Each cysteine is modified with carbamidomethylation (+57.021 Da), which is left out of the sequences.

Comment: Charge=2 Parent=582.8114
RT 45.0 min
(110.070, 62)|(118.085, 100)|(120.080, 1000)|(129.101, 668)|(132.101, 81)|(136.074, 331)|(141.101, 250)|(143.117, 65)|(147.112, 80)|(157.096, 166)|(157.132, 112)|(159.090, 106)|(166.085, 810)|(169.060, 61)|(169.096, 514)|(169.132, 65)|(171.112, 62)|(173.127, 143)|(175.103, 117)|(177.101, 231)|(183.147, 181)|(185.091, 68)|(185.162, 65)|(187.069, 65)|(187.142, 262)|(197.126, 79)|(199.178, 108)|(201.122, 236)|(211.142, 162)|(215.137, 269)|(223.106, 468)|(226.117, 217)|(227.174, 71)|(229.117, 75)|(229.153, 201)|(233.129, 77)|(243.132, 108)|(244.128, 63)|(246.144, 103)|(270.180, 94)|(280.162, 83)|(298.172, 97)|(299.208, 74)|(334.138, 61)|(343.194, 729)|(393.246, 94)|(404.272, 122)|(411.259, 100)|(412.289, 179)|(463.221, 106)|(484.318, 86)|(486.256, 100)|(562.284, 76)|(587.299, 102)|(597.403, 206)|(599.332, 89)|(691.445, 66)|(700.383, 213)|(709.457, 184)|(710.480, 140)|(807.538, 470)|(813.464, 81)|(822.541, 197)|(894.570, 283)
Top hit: TLKEDILEGF
Estimated confidence: near certain, 99%
Modifications: none | Mass error: +0.7 ppm | Intensity explained: 28% | Backbone bonds with an ion: 6 of 9 | Peptide ends: one end was not made by the enzyme | Residues whose order the peaks leave open: T1-L2, K3-D5
Ion assignments: 120.080 imm. F, 166.085 y(1), 223.106 y(2), 215.137 b(2), 187.142 a(2), 700.383 b(6), 587.299 b(5), 813.464 b(7), 197.126 b(2)-H2O, 334.138 y(3)-H2O

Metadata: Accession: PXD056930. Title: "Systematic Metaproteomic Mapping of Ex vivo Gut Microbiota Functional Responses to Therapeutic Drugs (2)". The sample: organism: human gut metagenome; material: feces (ex vivo cultured gut microbiota). Cleaved with trypsin. Peptides were fragmented with HCD and the spectra were recorded on Orbitrap Exploris 480.